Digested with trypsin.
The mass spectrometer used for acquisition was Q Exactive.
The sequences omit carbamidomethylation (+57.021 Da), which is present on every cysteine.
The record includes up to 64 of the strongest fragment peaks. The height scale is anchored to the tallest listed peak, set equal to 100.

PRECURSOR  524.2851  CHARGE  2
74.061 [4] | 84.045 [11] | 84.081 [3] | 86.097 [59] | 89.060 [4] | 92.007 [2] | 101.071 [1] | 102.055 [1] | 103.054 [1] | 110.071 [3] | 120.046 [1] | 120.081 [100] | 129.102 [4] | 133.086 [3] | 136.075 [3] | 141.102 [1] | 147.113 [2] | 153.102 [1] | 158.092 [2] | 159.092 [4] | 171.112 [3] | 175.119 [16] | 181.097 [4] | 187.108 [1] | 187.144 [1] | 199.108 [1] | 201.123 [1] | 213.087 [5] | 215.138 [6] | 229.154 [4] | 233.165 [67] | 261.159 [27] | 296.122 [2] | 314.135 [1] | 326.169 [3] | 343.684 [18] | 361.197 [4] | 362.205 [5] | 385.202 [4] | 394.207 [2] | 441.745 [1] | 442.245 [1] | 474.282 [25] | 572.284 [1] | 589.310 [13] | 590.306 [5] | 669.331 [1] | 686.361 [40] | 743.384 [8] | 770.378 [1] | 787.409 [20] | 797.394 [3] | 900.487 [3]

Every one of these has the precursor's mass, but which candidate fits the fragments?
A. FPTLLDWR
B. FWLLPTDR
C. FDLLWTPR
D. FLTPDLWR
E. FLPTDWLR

Choice D (FLTPDLWR).

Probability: 0.99
Interpreted peaks: 120.081 -> immonium F, 233.165 -> a2, 86.097 -> immonium L/I, 686.361 -> y5, 261.159 -> b2, 474.282 -> y3, 787.409 -> y6, 343.684 -> y5 2+, 175.119 -> y1, 589.310 -> y4, 215.138 -> LT internal, 213.087 -> PD internal, 362.205 -> b3, 159.092 -> immonium W, 361.197 -> y2, 74.061 -> immonium T, 385.202 -> y6-H2O 2+, 181.097 -> TP-H2O internal, 326.169 -> PDL internal, 171.112 -> TP-CO internal, 900.487 -> y7, 296.122 -> TPD-H2O internal, 158.092 -> y1-NH3, 394.207 -> y6 2+, 572.284 -> y4-NH3, 442.245 -> y7-H2O 2+ isotope, 441.745 -> y7-H2O 2+, 669.331 -> y5-NH3, 199.108 -> TP internal, 770.378 -> y6-NH3, 187.144 -> LT-CO internal, 314.135 -> TPD internal